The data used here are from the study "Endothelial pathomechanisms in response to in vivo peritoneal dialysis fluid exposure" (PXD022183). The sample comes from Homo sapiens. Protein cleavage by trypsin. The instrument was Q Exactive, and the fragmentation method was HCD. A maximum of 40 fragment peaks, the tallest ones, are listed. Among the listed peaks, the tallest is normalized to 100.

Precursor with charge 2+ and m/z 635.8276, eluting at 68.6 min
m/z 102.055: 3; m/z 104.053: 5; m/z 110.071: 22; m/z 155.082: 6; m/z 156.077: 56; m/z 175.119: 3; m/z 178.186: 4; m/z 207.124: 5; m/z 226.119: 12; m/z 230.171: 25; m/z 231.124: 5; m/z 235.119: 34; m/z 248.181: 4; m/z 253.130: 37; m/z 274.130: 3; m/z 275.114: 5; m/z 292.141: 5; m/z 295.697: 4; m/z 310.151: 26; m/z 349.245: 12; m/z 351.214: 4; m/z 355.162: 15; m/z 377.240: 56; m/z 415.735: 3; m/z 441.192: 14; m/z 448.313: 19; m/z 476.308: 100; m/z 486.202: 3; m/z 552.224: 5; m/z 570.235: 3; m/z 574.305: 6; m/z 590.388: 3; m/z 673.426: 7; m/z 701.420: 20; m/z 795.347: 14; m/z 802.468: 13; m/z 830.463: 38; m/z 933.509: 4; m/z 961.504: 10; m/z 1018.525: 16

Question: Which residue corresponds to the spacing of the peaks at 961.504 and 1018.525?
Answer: The spacing of 57.021 matches glycine (G), whose residue mass is 57.021.

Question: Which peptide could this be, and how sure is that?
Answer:
1. (tmt)-FVPQEMGPH (confidence 99%)

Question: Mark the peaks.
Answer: 156.077 [y1], 253.130 [y2], 310.151 [y3], 441.192 [y4], 570.235 [y5], 795.347 [y7], 377.240 [b1], 476.308 [b2], 701.420 [b4], 830.463 [b5], 961.504 [b6], 1018.525 [b7], 235.119 [y2-H2O], 292.141 [y3-H2O], 552.224 [y5-H2O], 349.245 [a1], 448.313 [a2], 673.426 [a4], 802.468 [a5], 933.509 [a6], 155.082 [internal GP], 226.119 [internal PQ], 355.162 [internal PQE], 486.202 [internal PQEM], 102.055 [imm. E], 104.053 [imm. M], 110.071 [imm. H], 230.171 [whole tag]

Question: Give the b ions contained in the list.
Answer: b1, b2, b4, b5, b6 and b7.